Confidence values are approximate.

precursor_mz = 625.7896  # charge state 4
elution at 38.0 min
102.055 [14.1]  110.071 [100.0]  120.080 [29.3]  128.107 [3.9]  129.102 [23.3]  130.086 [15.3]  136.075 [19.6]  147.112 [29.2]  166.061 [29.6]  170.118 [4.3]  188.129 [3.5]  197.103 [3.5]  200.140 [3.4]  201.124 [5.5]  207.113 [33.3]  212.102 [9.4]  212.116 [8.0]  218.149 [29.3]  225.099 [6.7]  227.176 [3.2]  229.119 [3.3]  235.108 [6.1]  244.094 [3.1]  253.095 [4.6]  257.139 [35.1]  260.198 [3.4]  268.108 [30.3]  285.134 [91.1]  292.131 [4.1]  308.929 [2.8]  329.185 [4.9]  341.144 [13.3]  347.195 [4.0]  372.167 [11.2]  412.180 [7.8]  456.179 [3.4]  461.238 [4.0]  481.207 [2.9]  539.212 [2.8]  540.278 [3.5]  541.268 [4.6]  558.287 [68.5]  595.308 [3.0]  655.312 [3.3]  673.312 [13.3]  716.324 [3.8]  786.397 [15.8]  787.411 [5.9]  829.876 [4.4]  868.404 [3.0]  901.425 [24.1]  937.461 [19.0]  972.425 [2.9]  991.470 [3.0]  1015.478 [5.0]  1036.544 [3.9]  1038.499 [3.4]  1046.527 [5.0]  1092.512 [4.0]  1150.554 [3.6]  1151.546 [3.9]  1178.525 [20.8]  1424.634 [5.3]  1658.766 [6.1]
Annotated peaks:
147.112: y1 +K
218.149: y2 +A
347.195: y3 +E
461.238: y4 +N
558.287: y5 +P
673.312: y6 +D
786.397: y7 +L
901.425: y8 +D
285.134: b2 +FH
372.167: b3 +S
129.102: y1-H2O
130.086: y1-NH3
200.140: y2-H2O
201.124: y2-NH3
329.185: y3-H2O
540.278: y5-H2O
257.139: a2
197.103: int. HS-CO
207.113: int. SF-CO
212.102: int. PN
225.099: int. HS
229.119: int. DL
235.108: int. SF
244.094: int. NE
292.131: int. SFG
341.144: int. PNE
412.180: int. PNEA
481.207: int. HDLD
102.055: immonium E
110.071: immonium H
120.080: immonium F
136.075: immonium Y
Peptide call: FHSFGYAARDFYHDLDPNEAK (confidence 99%)
Monoisotopic mass: 2499.1244 Da
Error: +2.0 ppm
Precursor neutral mass: 2499.129 Da
Order not shown by the fragments: F1-H2, F4-H13

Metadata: The sample was prepared from Homo sapiens. Proteins were proteolysed with trypsin. Ion dissociation was performed by HCD.